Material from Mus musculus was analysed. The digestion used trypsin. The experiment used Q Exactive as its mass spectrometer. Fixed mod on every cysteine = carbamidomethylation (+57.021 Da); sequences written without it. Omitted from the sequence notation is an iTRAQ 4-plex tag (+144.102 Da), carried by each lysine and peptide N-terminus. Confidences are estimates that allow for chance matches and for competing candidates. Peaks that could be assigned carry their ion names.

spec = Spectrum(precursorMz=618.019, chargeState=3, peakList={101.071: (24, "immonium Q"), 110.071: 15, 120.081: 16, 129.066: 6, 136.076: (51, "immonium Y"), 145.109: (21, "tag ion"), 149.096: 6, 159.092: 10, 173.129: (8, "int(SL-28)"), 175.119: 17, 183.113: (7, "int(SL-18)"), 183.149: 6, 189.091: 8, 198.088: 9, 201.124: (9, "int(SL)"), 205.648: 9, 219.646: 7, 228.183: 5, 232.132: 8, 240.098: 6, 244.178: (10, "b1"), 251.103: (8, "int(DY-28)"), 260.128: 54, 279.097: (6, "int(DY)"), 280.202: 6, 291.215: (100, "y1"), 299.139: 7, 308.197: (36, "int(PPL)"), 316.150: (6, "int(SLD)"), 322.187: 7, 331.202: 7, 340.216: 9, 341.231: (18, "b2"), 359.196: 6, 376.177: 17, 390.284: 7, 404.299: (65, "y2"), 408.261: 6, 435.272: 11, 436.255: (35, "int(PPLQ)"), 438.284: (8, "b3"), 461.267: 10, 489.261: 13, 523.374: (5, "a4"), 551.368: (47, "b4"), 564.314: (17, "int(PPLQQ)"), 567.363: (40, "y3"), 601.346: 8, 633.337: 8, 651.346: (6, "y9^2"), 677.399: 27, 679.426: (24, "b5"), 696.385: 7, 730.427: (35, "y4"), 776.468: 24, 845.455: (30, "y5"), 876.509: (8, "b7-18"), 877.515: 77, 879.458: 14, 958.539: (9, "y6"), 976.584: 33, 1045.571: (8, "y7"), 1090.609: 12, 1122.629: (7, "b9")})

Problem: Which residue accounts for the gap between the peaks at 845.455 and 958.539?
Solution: The spacing of 113.084 matches leucine or isoleucine (L/I), whose residue mass is 113.084.

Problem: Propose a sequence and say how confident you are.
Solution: VPPLQQSLDYYLK
Probability: 99%

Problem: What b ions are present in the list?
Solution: b1, b2, b3, b4, b5 and b9.

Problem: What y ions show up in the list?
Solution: y1, y2, y3, y4, y5, y6, y7 and y9.